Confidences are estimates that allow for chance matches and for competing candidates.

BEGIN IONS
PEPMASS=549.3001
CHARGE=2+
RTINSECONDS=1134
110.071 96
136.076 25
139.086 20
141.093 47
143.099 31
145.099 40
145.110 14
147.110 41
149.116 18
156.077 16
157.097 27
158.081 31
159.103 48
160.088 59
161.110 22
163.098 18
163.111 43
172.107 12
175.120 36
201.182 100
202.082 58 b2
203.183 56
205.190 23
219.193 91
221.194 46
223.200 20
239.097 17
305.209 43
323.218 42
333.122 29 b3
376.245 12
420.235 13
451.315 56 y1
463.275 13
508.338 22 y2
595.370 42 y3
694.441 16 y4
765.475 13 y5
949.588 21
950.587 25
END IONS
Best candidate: SNMAVSGK[+304.2054] (99%)
Mods: an iTRAQ 8-plex tag on K8
Formula: C38[13C]7H80N13[15N]O15S
Theoretical neutral mass: 1096.5853 Da
Matched intensity: 17%
Bonds covered: 6 of 7
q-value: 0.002
Observed mass: 1096.586 Da
Stretches of unproven order: S1-N2

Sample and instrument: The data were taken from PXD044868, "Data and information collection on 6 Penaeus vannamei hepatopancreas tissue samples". Sample origin: Penaeus vannamei. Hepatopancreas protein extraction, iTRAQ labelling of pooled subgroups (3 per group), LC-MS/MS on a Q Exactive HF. The sample: material: hepatopancreas; treatment: white spot syndrome virus infection; time: 12 h post infection. Protease used: trypsin. MS instrument: Q Exactive HF.